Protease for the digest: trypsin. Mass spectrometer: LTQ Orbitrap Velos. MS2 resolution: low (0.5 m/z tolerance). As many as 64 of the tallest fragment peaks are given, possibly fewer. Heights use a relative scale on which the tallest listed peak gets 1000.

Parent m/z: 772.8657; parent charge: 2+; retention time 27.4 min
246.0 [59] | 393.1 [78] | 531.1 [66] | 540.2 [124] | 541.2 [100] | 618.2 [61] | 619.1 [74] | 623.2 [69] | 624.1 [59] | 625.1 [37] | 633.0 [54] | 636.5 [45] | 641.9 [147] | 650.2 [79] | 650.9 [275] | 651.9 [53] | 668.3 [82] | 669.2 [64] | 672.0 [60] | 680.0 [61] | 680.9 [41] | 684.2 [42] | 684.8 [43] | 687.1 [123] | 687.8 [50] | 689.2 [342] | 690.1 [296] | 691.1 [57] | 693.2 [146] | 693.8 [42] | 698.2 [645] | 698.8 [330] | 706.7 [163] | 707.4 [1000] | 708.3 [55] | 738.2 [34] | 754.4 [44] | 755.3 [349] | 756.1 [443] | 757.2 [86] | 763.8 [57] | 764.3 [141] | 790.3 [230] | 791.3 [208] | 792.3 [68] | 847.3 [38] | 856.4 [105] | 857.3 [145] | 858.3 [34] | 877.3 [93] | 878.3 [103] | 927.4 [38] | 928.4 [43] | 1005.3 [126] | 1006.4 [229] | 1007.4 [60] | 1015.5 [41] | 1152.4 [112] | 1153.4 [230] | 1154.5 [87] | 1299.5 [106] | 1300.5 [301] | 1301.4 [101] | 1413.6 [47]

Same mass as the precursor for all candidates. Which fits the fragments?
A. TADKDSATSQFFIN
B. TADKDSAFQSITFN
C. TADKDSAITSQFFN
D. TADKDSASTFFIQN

Choice A (TADKDSATSQFFIN). Per candidate, the matched b and y ions number 18 for A, 8 for B, 9 for C and 9 for D.

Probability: 0.99
Interpreted peaks: y6 (755.3) | b7 (689.2) | b8 (790.3) | b13(2+) (706.7) | b10 (1005.3) | y4 (540.2) | b11 (1152.4) | b12 (1299.5) | y7 (856.4) | b9 (877.3) | y5 (668.3) | y3 (393.1) | b5 (531.1) | b6 (618.2) | y2 (246.0) | prec-H2O(2+) (763.8) | y8 (927.4) | y6-NH3 (738.2)